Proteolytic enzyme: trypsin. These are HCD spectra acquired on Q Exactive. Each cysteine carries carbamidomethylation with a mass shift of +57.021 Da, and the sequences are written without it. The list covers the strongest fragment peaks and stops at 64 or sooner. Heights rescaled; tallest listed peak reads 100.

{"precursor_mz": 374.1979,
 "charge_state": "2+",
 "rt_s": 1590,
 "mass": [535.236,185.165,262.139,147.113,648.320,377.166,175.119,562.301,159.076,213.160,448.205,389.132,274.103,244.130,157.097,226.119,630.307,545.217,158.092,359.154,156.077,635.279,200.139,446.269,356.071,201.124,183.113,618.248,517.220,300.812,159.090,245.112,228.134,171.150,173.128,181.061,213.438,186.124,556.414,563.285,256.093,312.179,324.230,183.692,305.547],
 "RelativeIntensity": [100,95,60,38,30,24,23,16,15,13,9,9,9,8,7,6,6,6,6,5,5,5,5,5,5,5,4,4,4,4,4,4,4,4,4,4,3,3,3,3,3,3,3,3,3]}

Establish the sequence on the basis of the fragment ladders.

The precursor appears at m/z 374.1979 with charge 2+; its neutral mass is 746.381 Da.

y series, read from the C-terminus, starting from water plus a proton (19.018):
y1 147.113: +128.095 = K
y2 262.139: +115.026 = D
y3 377.166: +115.027 = D
y4 448.205: +71.039 = A
y5 535.236: +87.031 = S
y6 648.320: +113.084 = L/I
Step from the final y ion to the whole peptide (MH+): 99.07 = V

The spectrum matches VLSADDK, whose calculated mass is 746.381 Da. Telling L from I takes more than these masses.

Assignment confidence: very high, 99%
Fragment ions: y1 147.113; y2 262.139; y3 377.166; y4 448.205; y5 535.236; y6 648.320; b2 213.160; y2-H2O 244.130; y2-NH3 245.112; y3-H2O 359.154; y5-H2O 517.220; y6-H2O 630.307; a2 185.165; int. SA 159.076; int. LS-CO 173.128; int. LS-H2O 183.113; int. LS 201.124; int. SAD-H2O 256.093; int. SAD 274.103; int. SADD 389.132